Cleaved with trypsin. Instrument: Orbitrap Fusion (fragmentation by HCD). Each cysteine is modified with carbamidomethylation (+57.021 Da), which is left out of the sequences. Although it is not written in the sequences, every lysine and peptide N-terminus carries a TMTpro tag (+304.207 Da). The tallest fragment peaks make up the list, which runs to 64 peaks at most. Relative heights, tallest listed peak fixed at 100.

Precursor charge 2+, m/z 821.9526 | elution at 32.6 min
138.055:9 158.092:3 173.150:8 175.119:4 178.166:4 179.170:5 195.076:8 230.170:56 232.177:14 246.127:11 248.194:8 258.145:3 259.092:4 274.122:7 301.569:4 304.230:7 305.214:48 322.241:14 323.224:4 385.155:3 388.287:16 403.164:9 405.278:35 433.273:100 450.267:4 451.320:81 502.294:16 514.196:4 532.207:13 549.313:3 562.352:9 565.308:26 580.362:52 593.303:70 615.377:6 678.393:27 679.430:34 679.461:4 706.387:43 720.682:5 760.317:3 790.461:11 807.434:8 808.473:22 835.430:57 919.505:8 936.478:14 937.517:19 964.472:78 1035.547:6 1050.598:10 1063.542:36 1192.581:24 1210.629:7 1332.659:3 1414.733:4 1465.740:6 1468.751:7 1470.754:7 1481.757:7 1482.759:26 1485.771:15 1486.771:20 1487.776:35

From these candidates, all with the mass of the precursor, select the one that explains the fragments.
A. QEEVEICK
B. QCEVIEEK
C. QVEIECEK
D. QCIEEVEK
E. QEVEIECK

Answer: D (QCIEEVEK). The number of matched b and y ions is 4 for A, 8 for B, 6 for C, 14 for D and 4 for E.

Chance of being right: 99%
Ion assignments: 246.127 is internal CI-CO; 259.092 is internal EE; 274.122 is internal CI; 305.214 is cleaved tag; 385.155 is internal CIE-H2O; 403.164 is internal CIE; 405.278 is a1; 433.273 is b1; 451.320 is y1; 532.207 is internal CIEE; 562.352 is y2-H2O; 565.308 is a2; 580.362 is y2; 593.303 is b2; 678.393 is a3; 679.430 is y3; 706.387 is b3; 790.461 is y4-H2O; 807.434 is a4; 808.473 is y4; 835.430 is b4; 919.505 is y5-H2O; 936.478 is a5; 937.517 is y5; 964.472 is b5; 1035.547 is a6; 1050.598 is y6; 1063.542 is b6; 1192.581 is b7; 1210.629 is y7